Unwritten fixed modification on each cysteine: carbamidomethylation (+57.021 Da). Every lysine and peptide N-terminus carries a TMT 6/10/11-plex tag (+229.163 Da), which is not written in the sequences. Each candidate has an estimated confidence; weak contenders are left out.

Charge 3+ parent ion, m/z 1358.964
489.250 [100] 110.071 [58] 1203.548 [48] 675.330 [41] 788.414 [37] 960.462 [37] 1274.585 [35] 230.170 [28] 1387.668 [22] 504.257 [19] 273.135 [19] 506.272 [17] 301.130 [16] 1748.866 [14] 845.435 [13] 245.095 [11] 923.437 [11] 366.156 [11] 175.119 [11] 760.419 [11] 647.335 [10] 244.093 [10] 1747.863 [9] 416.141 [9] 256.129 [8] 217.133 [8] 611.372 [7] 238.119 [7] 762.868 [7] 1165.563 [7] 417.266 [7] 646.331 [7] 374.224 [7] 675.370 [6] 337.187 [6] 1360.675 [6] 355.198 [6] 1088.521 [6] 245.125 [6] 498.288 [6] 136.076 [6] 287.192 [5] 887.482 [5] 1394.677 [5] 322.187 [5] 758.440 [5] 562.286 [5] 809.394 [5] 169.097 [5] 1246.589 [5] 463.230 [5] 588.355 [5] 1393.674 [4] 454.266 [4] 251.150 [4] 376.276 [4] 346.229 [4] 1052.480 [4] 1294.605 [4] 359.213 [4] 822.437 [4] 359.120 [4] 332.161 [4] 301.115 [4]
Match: GSDWLGDQDAIHYM(+15.99)TEQAPASVVELENYGM(+15.99)PFSR (confidence 90%)
Modified residues: oxidation on M14 and oxidation on M30
Calculated monoisotopic mass: 4073.8614 Da
Explained intensity: 86%
From protein: Succinate dehydrogenase [ubiquinone] flavoprotein subunit, mitochondrial (Sdha, Q8K2B3)
Species: Mus musculus
Observed mass: 4073.870 Da
Residues whose order the peaks leave open: Y13-M30, P31-S33
Peak assignments: [(175.119, "y1"), (506.272, "y4"), (287.192, "b1"), (374.224, "b2"), (489.250, "b3"), (675.330, "b4"), (788.414, "b5"), (845.435, "b6"), (960.462, "b7"), (1088.521, "b8"), (1203.548, "b9"), (1274.585, "b10"), (1387.668, "b11"), (762.868, "b12++"), (245.125, "y2-NH3"), (646.331, "y6-CH4SO"), (809.394, "y7-CH4SO"), (923.437, "y8-CH4SO"), (1052.480, "y9-CH4SO"), (1165.563, "y10-CH4SO"), (1294.605, "y11-CH4SO"), (1393.674, "y12-CH4SO"), (1747.863, "y16-CH4SO"), (346.229, "a2"), (647.335, "a4"), (760.419, "a5"), (1246.589, "a10"), (169.097, "internal AP"), (238.119, "internal PAS-H2O"), (244.093, "internal DQ"), (245.095, "internal M(+15.99)P"), (251.150, "internal IH"), (256.129, "internal PAS"), (273.135, "internal HY-CO"), (301.115, "internal GDQ"), (301.130, "internal HY"), (322.187, "internal AIH"), (332.161, "internal PFS"), (355.198, "internal PASV"), (359.120, "internal DQD"), (416.141, "internal GDQD"), (454.266, "internal PASVV"), (110.071, "immonium H"), (136.076, "immonium Y"), (230.170, "whole tag"), (1394.677, "y12-CH4SO isotope"), (1748.866, "y16-CH4SO isotope")]

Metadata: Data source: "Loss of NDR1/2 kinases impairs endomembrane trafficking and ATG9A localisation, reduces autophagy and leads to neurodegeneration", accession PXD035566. Species: Mus musculus. Sample details: strain: C57BL/6J background; material: hippocampus; time: postnatal day 20; extract: total proteome (phospho-enrichment flow-through), high-pH reversed-phase fraction; tmt mix: 5 control and 5 Ndr1/2 double knockout hippocampi; fraction: high-pH fraction 4. Proteins were subjected to digestion with trypsin. Acquisition details: instrument Orbitrap Eclipse, fragmentation HCD.